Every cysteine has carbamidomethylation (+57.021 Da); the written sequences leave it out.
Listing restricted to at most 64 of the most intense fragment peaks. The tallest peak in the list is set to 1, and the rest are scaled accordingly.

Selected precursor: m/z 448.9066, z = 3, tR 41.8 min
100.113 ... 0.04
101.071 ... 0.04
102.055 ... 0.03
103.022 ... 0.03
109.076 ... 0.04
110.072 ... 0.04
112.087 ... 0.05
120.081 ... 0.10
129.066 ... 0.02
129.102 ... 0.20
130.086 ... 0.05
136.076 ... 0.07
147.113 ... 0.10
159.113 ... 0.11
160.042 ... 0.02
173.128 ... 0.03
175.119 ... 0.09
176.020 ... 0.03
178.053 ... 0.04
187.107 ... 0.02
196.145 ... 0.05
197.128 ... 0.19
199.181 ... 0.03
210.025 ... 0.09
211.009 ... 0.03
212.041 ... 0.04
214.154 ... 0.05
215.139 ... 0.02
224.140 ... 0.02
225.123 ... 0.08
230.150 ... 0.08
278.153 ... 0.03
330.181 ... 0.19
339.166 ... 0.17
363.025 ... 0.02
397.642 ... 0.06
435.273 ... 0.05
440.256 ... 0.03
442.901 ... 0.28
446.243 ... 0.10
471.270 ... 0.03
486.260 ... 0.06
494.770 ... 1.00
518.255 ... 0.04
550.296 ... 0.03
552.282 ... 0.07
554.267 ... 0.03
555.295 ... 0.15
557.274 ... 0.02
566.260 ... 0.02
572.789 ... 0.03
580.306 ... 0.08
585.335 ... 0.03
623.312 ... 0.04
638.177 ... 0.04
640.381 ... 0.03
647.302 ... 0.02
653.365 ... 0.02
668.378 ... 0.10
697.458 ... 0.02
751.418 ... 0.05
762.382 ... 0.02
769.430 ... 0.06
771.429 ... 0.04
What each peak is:
175.119	y_1
435.273	y_3
550.296	y_4
446.243	y_7++
494.770	y_8++
330.181	y_8+++
552.282	y_9++
486.260	y_8-NH3++
224.140	b_2-H2O
225.123	b_2-NH3
339.166	b_3-H2O
101.071	a_1
214.154	a_2
442.901	parent-H2O+++
554.267	PGQRD internal
112.087	imm R-NH3
120.081	imm F
Leading candidate: QLDPGQRDLFR
Probability: 99%
PTMs: none | Molecular formula: C58H93N19O18 | Theoretical neutral mass: 1343.6946 Da | Bond coverage: 6 of 10 | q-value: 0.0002 | Protein: Zinc finger protein 184 (ZNF184, Q99676) | Protein positions: 44-54 | Species: Homo sapiens | Measured neutral mass: 1343.698 Da | Order not fixed by the main ion series: Q1-L2, G5-R7, L9-F10

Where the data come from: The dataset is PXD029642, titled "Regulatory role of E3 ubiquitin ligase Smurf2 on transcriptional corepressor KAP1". organism=Homo sapiens. Conditions of this sample: strain: HEK293T; material: cells; genotype: FLAG-KAP1 overexpression. Digestion protease: trypsin. Run on Q Exactive, fragmented with HCD.